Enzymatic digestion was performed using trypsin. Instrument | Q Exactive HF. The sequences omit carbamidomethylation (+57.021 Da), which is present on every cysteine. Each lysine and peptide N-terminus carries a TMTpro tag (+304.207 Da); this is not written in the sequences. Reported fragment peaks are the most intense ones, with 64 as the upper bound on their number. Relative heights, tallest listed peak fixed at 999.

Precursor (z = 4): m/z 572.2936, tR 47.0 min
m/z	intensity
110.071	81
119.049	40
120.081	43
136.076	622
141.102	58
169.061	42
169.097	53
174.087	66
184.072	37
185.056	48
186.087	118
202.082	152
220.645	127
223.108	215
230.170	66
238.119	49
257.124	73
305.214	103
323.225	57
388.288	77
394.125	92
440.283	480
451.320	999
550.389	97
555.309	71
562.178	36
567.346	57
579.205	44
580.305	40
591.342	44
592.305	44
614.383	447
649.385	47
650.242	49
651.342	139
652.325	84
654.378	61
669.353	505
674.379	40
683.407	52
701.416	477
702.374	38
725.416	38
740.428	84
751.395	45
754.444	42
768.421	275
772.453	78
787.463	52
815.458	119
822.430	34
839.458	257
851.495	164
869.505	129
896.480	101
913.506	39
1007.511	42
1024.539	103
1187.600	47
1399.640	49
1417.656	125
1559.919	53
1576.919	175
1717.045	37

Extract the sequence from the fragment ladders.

From precursor m/z 572.2936 and charge 4+, the neutral mass comes to 2285.145 Da.

y-ion series, C-terminus onward, starting at 19.018 (water plus a proton):
y1 451.320: +432.302 = K(+304.21)
y2 614.383: +163.063 = Y
y3 701.416: +87.033 = S
y4 772.453: +71.037 = A
y5 869.505: +97.052 = P
Step from the last y ion to MH+: 1416.65 = unidentified residues

For the b series, read from the N-terminus and start from a proton (1.007):
b? 669.353: +668.346 = unidentified residues
b? 768.421: +99.068 = V
b? 839.458: +71.037 = A
b? 896.480: +57.022 = G
b? 1024.539: +128.059 = Q
b? 1187.600: +163.061 = Y
b? 1417.656: +230.056 = perhaps D + D

These steps get as far as (668.346 Da)VAGQY(230.056 Da)PASYK, leaving the gaps open.

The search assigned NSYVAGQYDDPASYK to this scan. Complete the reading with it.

668.346 Da is (+304.21)-NSY, whose residues add up to 668.345.
230.056 Da is DD, whose residues add up to 230.054.
Whole peptide: calculated 2285.146 Da, measured 2285.145.

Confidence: confident
Annotated peaks: imm(Y) (136.076); PA-CO internal (141.102); PA internal (169.097); GQ internal (186.087); AGQ internal (257.124); tag ion (305.214); YDD internal (394.125); y(1)+ (451.320); y(2)+ (614.383); b(3)-H2O+ (651.342); b(3)-NH3+ (652.325); b(3)+ (669.353); y(3)-H2O+ (683.407); y(3)+ (701.416); a(4)+ (740.428); b(4)-NH3+ (751.395); y(4)-H2O+ (754.444); b(4)+ (768.421); y(4)+ (772.453); b(5)-NH3+ (822.430); b(5)+ (839.458); y(5)-H2O+ (851.495); y(5)+ (869.505); b(6)+ (896.480); b(7)-NH3+ (1007.511); b(7)+ (1024.539); b(8)+ (1187.600); b(10)-H2O+ (1399.640); b(10)+ (1417.656)